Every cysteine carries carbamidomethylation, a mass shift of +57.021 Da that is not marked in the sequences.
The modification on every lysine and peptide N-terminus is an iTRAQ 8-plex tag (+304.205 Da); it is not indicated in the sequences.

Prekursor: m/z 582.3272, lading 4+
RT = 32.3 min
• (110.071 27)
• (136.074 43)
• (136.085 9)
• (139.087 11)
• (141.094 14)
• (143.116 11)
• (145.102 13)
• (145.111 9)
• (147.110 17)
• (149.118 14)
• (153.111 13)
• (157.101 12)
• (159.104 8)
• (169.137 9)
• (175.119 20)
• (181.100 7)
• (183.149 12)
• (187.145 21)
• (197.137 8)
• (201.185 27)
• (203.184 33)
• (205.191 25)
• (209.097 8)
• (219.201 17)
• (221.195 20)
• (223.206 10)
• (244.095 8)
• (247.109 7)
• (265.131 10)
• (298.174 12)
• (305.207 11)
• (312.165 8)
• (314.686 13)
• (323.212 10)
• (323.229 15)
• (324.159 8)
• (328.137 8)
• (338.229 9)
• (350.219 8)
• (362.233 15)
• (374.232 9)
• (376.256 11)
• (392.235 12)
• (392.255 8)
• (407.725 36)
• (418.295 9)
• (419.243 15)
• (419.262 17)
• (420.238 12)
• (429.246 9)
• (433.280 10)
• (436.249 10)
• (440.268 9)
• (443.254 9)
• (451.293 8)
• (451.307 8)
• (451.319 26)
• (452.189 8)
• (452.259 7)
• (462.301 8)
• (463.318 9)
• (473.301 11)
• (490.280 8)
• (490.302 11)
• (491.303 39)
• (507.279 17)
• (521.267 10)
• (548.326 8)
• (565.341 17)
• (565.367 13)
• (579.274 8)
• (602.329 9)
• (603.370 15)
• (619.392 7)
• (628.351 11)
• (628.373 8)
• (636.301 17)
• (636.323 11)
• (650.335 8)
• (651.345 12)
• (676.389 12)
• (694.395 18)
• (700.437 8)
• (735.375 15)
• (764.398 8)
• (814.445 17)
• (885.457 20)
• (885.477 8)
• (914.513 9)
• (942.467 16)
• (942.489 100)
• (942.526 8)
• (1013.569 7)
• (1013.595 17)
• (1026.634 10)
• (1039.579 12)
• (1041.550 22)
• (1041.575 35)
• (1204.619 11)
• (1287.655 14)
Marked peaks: 451.319 (y_1), 565.367 (y_2), 694.395 (y_3), 491.303 (b_2), 628.373 (b_3), 314.686 (b_3^2), 814.445 (b_5), 407.725 (b_5^2), 885.477 (b_6), 942.489 (b_7), 1041.575 (b_8), 1204.619 (b_9), 548.326 (y_2-NH3), 676.389 (y_3-H2O), 473.301 (b_2-H2O), 1287.655 (b_10-H2O), 463.318 (a_2), 1013.569 (a_8), 244.095 (DAG internal), 110.071 (immonium H), 136.074 (immonium Y)
Peptide matches:
#1 SVHADAGVYTITLENK [99%]
Elemental formula: C89[13C]14H168N26[15N]2O32
Precursor error: +0.3 ppm
Protein: Titin (TTN, A0ABI8A553)
Taxon: Felis catus

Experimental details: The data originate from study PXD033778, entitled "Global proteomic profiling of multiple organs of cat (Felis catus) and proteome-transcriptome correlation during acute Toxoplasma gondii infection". The biological material was derived from Felis catus. Conditions of this sample: time: 7 days post-infection. The peptides come from proteins digested with trypsin. The data come from TripleTOF 5600.